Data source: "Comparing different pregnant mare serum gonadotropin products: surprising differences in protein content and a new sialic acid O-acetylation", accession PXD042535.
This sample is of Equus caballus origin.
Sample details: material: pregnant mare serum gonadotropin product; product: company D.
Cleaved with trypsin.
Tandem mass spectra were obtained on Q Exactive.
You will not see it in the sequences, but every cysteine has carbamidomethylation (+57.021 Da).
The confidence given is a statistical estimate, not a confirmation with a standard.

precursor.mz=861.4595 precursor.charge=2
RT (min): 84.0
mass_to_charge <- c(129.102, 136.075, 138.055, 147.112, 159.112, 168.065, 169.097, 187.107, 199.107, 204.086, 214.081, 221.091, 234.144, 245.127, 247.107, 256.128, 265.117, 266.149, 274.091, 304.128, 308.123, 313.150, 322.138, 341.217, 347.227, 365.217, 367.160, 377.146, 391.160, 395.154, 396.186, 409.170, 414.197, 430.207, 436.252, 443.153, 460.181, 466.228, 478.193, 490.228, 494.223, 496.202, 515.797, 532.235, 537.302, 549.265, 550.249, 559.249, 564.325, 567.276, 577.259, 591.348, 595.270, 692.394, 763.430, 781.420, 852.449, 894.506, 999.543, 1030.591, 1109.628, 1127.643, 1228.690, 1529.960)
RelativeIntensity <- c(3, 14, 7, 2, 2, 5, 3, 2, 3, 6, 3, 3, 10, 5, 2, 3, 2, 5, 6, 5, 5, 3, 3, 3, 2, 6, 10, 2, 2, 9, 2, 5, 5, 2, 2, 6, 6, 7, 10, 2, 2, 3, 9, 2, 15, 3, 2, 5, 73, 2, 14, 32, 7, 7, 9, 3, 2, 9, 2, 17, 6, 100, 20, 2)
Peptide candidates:
- VSSGYTPPAVATPFISK (99%)
Mass error: +0.5 ppm; Cleavages seen: 10 of 16; Protein match: Zyxin (ZYX, F7DZB2); Residues: 266-282; Organism: Equus caballus
What each peak is: 129.102 is y1-H2O | 136.075 is Imm-Y | 147.112 is y1 | 159.112 is a2 | 169.097 is b2-H2O | 187.107 is b2 | 199.107 is internal TP | 221.091 is internal GY | 234.144 is y2 | 245.127 is internal PF | 247.107 is internal YT-H2O | 256.128 is b3-H2O | 265.117 is internal YT | 266.149 is internal PPA | 304.128 is internal GYT-H2O | 308.123 is internal SGY | 313.150 is b4-H2O | 322.138 is internal GYT | 347.227 is y3 | 365.217 is internal PPAV | 395.154 is internal SSGY | 409.170 is internal SGYT | 436.252 is internal PPAVA | 466.228 is a5 | 494.223 is b5 | 515.797 is y10++ | 537.302 is internal PPAVAT | 564.325 is y11++ | 567.276 is a6 | 577.259 is b6-H2O | 591.348 is y5 | 595.270 is b6 | 692.394 is y6 | 763.430 is y7 | 852.449 is precursor-H2O++ | 1030.591 is y10 | 1109.628 is y11-H2O | 1127.643 is y11 | 1228.690 is y12